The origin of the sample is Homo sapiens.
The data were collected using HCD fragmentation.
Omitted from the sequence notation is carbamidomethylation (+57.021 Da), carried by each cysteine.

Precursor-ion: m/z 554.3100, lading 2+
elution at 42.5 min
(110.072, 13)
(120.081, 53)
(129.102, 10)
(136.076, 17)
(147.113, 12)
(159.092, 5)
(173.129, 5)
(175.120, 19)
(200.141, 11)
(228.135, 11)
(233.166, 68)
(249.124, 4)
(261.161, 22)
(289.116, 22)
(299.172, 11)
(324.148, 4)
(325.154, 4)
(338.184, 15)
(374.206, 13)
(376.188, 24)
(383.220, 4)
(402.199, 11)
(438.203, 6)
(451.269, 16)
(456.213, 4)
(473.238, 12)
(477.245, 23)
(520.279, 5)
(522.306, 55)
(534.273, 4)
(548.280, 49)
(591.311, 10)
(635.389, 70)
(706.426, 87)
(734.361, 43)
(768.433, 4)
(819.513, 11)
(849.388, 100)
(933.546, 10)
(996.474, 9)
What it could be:
* SSNLALALYR 90%
Modifications: none | Elemental formula: C49H82N14O15 | Monoisotopic mass: 1106.6084 Da | Precursor mass error: -2.7 ppm | Neutral mass: 1106.605 Da
Fragment annotation:
ion	m/z
imm. Y	136.076
y_1	175.120
b_3	289.116
internal NLA	299.172
y_2	338.184
a_4	374.206
b_4	402.199
y_3	451.269
b_5-NH3	456.213
b_5	473.238
y_4	522.306
y_5	635.389
y_6	706.426
y_7	819.513